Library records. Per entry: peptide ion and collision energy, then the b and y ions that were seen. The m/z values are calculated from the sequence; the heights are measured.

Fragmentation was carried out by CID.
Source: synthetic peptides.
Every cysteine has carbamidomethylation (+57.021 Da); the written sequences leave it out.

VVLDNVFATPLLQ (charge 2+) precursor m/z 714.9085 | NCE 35
260.160;0.054 [y2] 312.228;0.013 [b3] 373.245;0.005 [y3] 427.255;0.011 [b4] 470.297;0.647 [y4] 541.298;0.024 [b5] 571.345;0.665 [y5] 640.366;0.669 [b6]
642.382;0.202 [y6] 787.435;0.123 [b7] 789.451;1.000 [y7] 858.472;0.447 [b8] 888.519;0.020 [y8] 959.520;0.476 [b9] 1002.562;0.008 [y9] 1056.572;0.003 [b10]
1117.589;0.030 [y10] 1169.656;0.088 [b11] 1230.673;0.003 [y11] 1282.741;0.230 [b12]

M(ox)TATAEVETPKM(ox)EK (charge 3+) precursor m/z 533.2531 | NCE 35
212.099;0.008 [y3^2] 249.090;0.176 [b2] 276.147;0.044 [y4^2] 276.155;0.044 [y2] 320.127;0.036 [b3] 324.673;0.028 [y5^2] 375.197;0.111 [y6^2] 421.175;0.035 [b4]
439.718;0.108 [y7^2] 489.252;0.308 [y8^2] 492.212;0.065 [b5] 551.286;0.068 [y4] 553.774;0.200 [y9^2] 588.284;0.045 [b11^2] 589.292;0.352 [y10^2] 621.255;0.067 [b6]
639.816;0.804 [y11^2] 648.339;0.110 [y5] 661.802;0.090 [b12^2] 675.334;1.000 [y12^2] 720.323;0.060 [b7] 725.858;0.248 [y13^2] 726.323;0.210 [b13^2] 749.386;0.073 [y6]
849.366;0.034 [b8] 878.429;0.030 [y7] 950.414;0.011 [b9] 977.497;0.019 [y8] 1106.540;0.002 [y9] 1177.577;0.001 [y10]

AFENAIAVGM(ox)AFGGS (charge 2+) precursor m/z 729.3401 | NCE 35
219.113;0.008 [b2] 220.093;0.002 [y3] 348.155;0.026 [b3] 367.161;0.026 [y4] 438.198;0.056 [y5] 462.198;0.019 [b4] 533.235;0.071 [b5] 585.234;0.053 [y6]
642.255;1.000 [y7] 646.320;0.467 [b6] 717.357;0.099 [b7] 741.324;0.162 [y8] 812.361;0.643 [y9] 816.425;0.766 [b8] 873.446;0.023 [b9] 925.445;0.078 [y10]
996.482;0.032 [y11] 1020.482;0.031 [b10] 1091.519;0.043 [b11] 1110.525;0.048 [y12] 1238.587;0.061 [b12] 1239.567;0.031 [y13] 1295.609;0.006 [b13] 1352.630;0.002 [b14]

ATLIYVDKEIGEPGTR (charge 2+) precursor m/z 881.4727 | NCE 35
286.176;0.034 [b3] 333.188;0.049 [y3] 399.260;0.146 [b4] 430.241;0.462 [y4] 493.767;0.129 [y9^2] 517.282;0.077 [b9^2] 551.280;0.158 [y10^2] 559.283;0.128 [y5]
562.324;0.112 [b5] 602.335;0.066 [b11^2] 616.305;0.377 [y6] 661.392;0.289 [b6] 682.346;0.238 [y12^2] 715.382;0.124 [b13^2] 729.389;0.315 [y7] 738.888;0.164 [y13^2]
776.419;0.183 [b7] 794.417;0.287 [b15^2] 795.430;0.427 [y14^2] 858.432;1.000 [y8] 904.514;0.056 [b8] 986.527;0.376 [y9] 1033.556;0.182 [b9] 1101.553;0.588 [y10]
1146.641;0.190 [b10] 1200.622;0.242 [y11] 1203.662;0.125 [b11] 1332.705;0.226 [b12] 1363.685;0.424 [y12] 1476.769;0.045 [y13] 1486.779;0.011 [b14] 1587.826;0.069 [b15]
1589.853;0.024 [y14]

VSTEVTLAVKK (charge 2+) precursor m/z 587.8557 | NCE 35
187.108;0.044 [b2] 275.208;0.109 [y2] 288.155;0.013 [b3] 330.226;0.031 [y6^2] 374.276;0.078 [y3] 379.760;0.023 [y7^2] 417.198;0.136 [b4] 444.282;0.061 [y8^2]
445.313;0.186 [y4] 494.806;1.000 [y9^2] 516.266;0.115 [b5] 538.322;0.708 [y10^2] 558.397;0.166 [y5] 617.314;0.021 [b6] 659.445;0.633 [y6] 730.398;0.019 [b7]
758.513;0.476 [y7] 801.435;0.082 [b8] 887.556;0.290 [y8] 900.504;0.100 [b9] 988.604;0.334 [y9] 1028.599;0.075 [b10] 1075.636;0.106 [y10]

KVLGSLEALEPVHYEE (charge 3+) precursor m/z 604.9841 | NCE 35
228.171;0.003 [b2] 243.158;0.012 [b5^2] 277.103;0.003 [y2] 289.116;0.001 [y4^2] 299.700;0.007 [b6^2] 341.255;0.015 [b3] 364.221;0.008 [b7^2] 387.177;0.214 [y6^2]
398.276;0.008 [b4] 399.740;0.051 [b8^2] 440.166;0.017 [y3] 451.698;0.020 [y7^2] 456.282;0.098 [b9^2] 485.308;0.022 [b5] 508.240;0.050 [y8^2] 520.803;0.308 [b10^2]
543.759;0.025 [y9^2] 569.329;0.013 [b11^2] 577.225;0.045 [y4] 598.392;0.017 [b6] 608.280;0.001 [y10^2] 618.864;0.011 [b12^2] 664.822;0.006 [y11^2] 676.294;0.011 [y5]
687.393;0.044 [b13^2] 708.338;0.004 [y12^2] 727.435;0.057 [b7] 736.849;0.003 [y13^2] 768.925;0.025 [b14^2] 773.346;0.594 [y6] 793.391;0.009 [y14^2] 798.472;0.139 [b8]
833.446;1.000 [b15^2] 842.925;0.014 [y15^2] 902.389;0.171 [y7] 911.556;0.072 [b9] 1015.473;0.021 [y8] 1040.599;0.081 [b10] 1086.510;0.005 [y9] 1236.720;0.001 [b12]

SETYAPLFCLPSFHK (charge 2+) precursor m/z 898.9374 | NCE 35
284.172;0.006 [y2] 318.130;0.027 [b3] 431.240;0.006 [y3] 481.193;0.010 [b4] 518.258;0.023 [y8^2] 518.272;0.023 [y4] 552.230;0.099 [b5] 574.800;0.004 [y9^2]
615.325;0.216 [y5] 623.326;0.176 [y10^2] 649.283;0.009 [b6] 658.845;0.156 [y11^2] 728.409;0.068 [y6] 740.376;0.065 [y12^2] 762.367;0.025 [b7] 825.885;0.023 [b14^2]
855.421;0.023 [y14^2] 888.440;0.128 [y7] 909.435;0.019 [b8] 1035.508;0.125 [y8] 1069.466;0.032 [b9] 1148.592;0.031 [y9] 1182.550;0.061 [b10] 1245.645;1.000 [y10]
1279.603;0.004 [b11] 1316.682;0.127 [y11] 1366.635;0.005 [b12] 1479.745;0.020 [y12] 1513.703;0.014 [b13] 1580.793;0.006 [y13] 1650.762;0.019 [b14] 1709.836;0.001 [y14]

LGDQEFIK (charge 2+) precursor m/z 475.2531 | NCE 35
147.113;0.124 [y1] 171.113;0.162 [b2] 260.197;0.109 [y2] 286.140;0.122 [b3] 332.687;0.003 [y5^2] 390.200;0.085 [y6^2] 407.265;0.168 [y3] 414.198;0.066 [b4]
418.711;0.014 [y7^2] 536.308;0.196 [y4] 543.241;0.057 [b5] 664.366;0.217 [y5] 690.309;0.103 [b6] 779.393;0.706 [y6] 803.393;0.268 [b7] 836.415;1.000 [y7]

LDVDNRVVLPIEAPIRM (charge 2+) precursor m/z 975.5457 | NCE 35
306.159;0.002 [y2] 328.187;0.001 [b3] 419.243;0.001 [y3] 443.214;0.001 [b4] 456.251;0.022 [b8^2] 516.296;0.016 [y4] 520.302;0.002 [y9^2] 557.257;0.003 [b5]
561.319;0.002 [b10^2] 587.333;0.203 [y5] 619.370;0.002 [y11^2] 682.383;0.005 [b12^2] 697.421;0.021 [y12^2] 713.358;0.025 [b6] 716.376;0.010 [y6] 754.443;0.977 [y13^2]
766.428;0.002 [b14^2] 811.956;0.026 [y14^2] 812.426;0.026 [b7] 822.970;0.001 [b15^2] 829.460;0.007 [y7] 861.490;1.000 [y15^2] 901.020;0.064 [b16^2] 911.495;0.048 [b8]
919.004;0.016 [y16^2] 926.513;0.123 [y8] 1024.579;0.049 [b9] 1039.597;0.060 [y9] 1121.631;0.004 [b10] 1138.665;0.052 [y10] 1234.715;0.015 [b11] 1237.734;0.063 [y11]
1363.758;0.160 [b12] 1434.795;0.034 [b13] 1507.878;0.001 [y13] 1531.848;0.001 [b14] 1644.932;0.004 [b15]

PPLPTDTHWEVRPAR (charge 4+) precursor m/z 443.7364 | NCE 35
167.108;0.014 [y4^3] 172.108;0.003 [y3^2] 175.119;0.025 [y1] 195.113;0.036 [b2] 200.131;0.007 [y5^3] 243.145;0.012 [y6^3] 246.156;0.007 [y2] 250.159;0.007 [y4^2]
299.693;1.000 [y5^2] 305.172;0.006 [y7^3] 308.197;0.050 [b3] 343.209;0.073 [y3] 364.214;0.093 [y6^2] 384.540;0.003 [y9^3] 405.250;0.018 [b4] 430.219;0.096 [b8^2]
456.565;0.034 [y11^3] 477.246;0.035 [b12^3] 488.916;0.818 [y12^3] 499.310;0.023 [y4] 506.297;0.026 [b5] 509.597;0.016 [b13^3] 523.259;0.056 [b9^2] 525.783;0.096 [y8^2]
526.611;0.245 [y13^3] 533.276;0.018 [b14^3] 558.962;0.200 [y14^3] 576.307;0.086 [y9^2] 587.780;0.412 [b10^2] 598.378;0.014 [y5] 621.324;0.667 [b6] 633.821;0.077 [y10^2]
637.314;0.015 [b11^2] 684.344;0.073 [y11^2] 715.365;0.008 [b12^2] 722.372;0.033 [b7] 727.421;0.004 [y6] 732.871;0.688 [y12^2] 789.413;0.019 [y13^2] 799.410;0.001 [b14^2]
859.431;0.024 [b8] 913.500;0.001 [y7] 1045.510;0.003 [b9] 1050.559;0.001 [y8]